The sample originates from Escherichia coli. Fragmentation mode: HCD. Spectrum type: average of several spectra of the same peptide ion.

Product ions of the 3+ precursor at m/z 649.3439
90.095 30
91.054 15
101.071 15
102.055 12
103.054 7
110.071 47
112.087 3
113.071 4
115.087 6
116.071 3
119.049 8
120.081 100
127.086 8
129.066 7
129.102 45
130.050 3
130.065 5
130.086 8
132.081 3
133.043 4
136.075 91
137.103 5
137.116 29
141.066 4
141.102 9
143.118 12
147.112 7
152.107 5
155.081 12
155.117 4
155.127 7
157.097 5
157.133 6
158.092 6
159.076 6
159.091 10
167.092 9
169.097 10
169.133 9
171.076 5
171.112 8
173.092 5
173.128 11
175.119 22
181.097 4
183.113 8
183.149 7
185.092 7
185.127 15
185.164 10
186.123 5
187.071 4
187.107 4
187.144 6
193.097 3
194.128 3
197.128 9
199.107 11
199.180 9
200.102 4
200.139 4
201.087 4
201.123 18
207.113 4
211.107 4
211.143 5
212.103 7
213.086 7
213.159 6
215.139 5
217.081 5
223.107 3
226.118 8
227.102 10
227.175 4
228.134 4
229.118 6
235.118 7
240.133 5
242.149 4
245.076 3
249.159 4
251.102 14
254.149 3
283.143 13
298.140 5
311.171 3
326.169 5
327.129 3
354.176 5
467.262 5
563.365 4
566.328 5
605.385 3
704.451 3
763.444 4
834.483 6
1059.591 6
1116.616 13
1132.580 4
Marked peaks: 101.071 [immonium Q], 102.055 [immonium E], 112.087 [immonium R-NH3], 120.081 [immonium F], 136.075 [immonium Y], 158.092 [y1-NH3], 175.119 [y1], 283.143 [a2], 354.176 [int GPQA], 563.365 [y4], 763.444 [y6], 834.483 [y7], 1059.591 [y9], 1116.616 [y10]
Possible identities: {"FYDYLKGPQAAEIFKR": "strong, 90%"}
Mods: none
Molecular formula: C93H136N22O24
Calculated mass: 1945.0098 Da
Cleavages seen: 6 of 15
Protein: Molybdate-binding protein ModA (modA, P37329)
Location: 236-251
Species: Escherichia coli
Order not shown by the fragments: F1-K6, P8-Q9, A11-E12, I13-K15